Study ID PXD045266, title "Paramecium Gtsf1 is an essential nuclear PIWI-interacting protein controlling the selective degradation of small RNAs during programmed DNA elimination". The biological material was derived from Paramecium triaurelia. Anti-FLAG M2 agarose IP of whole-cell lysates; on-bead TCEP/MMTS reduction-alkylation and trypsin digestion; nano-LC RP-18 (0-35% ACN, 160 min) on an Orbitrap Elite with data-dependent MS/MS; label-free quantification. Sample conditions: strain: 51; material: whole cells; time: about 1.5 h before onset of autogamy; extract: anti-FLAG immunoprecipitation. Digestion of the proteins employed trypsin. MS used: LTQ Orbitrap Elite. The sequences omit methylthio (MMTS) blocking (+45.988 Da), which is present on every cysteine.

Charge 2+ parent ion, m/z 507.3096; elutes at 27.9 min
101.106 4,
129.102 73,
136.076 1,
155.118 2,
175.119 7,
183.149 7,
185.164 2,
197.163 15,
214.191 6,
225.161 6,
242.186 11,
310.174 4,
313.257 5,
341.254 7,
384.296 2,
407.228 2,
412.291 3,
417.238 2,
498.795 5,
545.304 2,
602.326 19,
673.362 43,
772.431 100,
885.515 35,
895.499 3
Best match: KIVAGQIER
Estimated probability: 0.99
Elemental formula: C44H80N14O13
Theoretical neutral mass: 1012.6029 Da
Error: +1.7 ppm
Backbone bonds with an ion: 6 of 8
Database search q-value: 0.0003
Residues the ladder does not order: Q6-E8
Assigned peaks:
a1	101.106
y1	175.119
a2	214.191
b2-NH3	225.161
b2	242.186
a3	313.257
b3	341.254
a4	384.296
b4	412.291
prec-NH3^2	498.795
y4	545.304
y5	602.326
y6	673.362
y7	772.431
y8	885.515